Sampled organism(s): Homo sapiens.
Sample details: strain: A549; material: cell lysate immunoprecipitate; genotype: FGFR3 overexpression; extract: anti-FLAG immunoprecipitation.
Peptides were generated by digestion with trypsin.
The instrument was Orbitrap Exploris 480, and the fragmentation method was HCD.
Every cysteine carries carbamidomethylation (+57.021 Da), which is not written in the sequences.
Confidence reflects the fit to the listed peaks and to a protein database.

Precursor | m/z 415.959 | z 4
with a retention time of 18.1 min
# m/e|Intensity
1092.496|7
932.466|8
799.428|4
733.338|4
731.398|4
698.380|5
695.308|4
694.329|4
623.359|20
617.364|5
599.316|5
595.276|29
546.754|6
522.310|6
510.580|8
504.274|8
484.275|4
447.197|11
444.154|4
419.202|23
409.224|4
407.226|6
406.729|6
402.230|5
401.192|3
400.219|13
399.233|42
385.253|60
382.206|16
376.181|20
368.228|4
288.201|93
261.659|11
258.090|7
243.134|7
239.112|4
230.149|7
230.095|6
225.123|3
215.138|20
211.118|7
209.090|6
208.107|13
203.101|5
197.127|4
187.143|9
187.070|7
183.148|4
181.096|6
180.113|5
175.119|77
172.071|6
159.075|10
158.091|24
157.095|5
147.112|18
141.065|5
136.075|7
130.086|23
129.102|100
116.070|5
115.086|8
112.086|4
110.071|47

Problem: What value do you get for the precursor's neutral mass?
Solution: (m/z − 1.00728) × 4 = 1659.807 Da.

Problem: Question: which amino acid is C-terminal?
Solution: Lysine, written K.

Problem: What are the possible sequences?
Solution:
  IETKPCGEELKGGDK | firm, 99%

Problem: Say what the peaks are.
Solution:
  129.102 y1-H2O
  130.086 y1-NH3
  147.112 y1
  215.138 a2
  225.123 b2-H2O
  243.134 b2
  376.181 y4
  504.274 y5
  546.754 y10++
  595.276 y11++
  617.364 y6
  932.466 y9
  1092.496 y10

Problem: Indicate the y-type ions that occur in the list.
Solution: y1, y4, y5, y6, y9, y10 and y11.

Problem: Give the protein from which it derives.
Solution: RNA 3'-terminal phosphate cyclase-like protein (RCL1, Q9Y2P8), residues 341 to 355.